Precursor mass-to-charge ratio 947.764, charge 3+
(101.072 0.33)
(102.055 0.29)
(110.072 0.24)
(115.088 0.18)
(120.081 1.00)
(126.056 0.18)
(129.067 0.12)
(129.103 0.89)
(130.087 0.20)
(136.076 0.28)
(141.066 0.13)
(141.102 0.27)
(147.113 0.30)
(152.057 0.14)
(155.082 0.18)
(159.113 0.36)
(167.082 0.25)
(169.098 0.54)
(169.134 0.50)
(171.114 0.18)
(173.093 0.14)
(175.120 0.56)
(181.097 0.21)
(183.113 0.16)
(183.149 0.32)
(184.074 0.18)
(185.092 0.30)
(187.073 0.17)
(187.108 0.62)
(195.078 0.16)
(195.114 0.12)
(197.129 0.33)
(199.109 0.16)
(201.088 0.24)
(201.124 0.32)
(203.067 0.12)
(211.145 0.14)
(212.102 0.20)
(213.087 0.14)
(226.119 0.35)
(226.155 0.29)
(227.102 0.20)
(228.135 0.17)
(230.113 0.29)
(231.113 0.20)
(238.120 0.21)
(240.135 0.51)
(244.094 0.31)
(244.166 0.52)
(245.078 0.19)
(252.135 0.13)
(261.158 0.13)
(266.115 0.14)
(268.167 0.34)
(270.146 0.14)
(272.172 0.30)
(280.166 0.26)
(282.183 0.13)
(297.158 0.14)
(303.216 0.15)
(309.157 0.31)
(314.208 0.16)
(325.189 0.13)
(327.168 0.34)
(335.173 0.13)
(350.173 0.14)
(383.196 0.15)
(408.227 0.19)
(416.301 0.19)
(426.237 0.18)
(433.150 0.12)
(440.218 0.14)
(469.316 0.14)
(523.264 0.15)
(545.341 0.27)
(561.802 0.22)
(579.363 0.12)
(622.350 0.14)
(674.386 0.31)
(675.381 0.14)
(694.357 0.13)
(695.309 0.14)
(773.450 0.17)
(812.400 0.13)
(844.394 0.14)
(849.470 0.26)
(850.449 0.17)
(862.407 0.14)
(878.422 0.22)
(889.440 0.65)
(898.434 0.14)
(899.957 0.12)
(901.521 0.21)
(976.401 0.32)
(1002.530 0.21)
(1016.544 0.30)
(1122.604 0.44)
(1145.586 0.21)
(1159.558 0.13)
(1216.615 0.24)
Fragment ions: y1+ (147.113), y2+ (303.216), y3+ (416.301), y4+ (545.341), y5+ (674.386), y6+ (773.450), y7+ (901.521), y8+ (1016.544), y9+ (1145.586), y10+ (1216.615), y20++ (1159.558), b2+ (187.108), y1-H2O+ (129.103), y1-NH3+ (130.087), b2-H2O+ (169.098), b3-H2O+ (268.167), b4-H2O+ (325.189), b5-H3PO4+ (426.237), b7-H3PO4+ (622.350), a2+ (159.113), int PVAD (383.196), Imm-Q (101.072), Imm-E (102.055), Imm-F (120.081)
Sequence: VSVGT[Phospho]PVADQFADEEAEDQVEELRK
Reliability: 85%
Other possibilities: VS[Phospho]VGTPVADQFADEEAEDQVEELRK (prob. 15%)
Modified residues: phosphorylation on T5
Intensity explained: 31%
Taxon: Neurospora crassa
Measured neutral mass: 2840.270 Da
Residues whose order the peaks leave open: V1-S2, V3-T5, P6-E15

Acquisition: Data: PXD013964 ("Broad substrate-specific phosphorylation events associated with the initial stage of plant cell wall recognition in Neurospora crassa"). This one is from Neurospora crassa. Experimental condition: strain: FGSC 2489; genotype: wild type; medium: Vogel's salts, pre-grown on 2% sucrose; treatment: cellobiose; dose: 0.5%; time: 2 minute; extract: IMAC phosphopeptide enrichment. The enzyme used for digestion was trypsin. Which instrument? Q Exactive.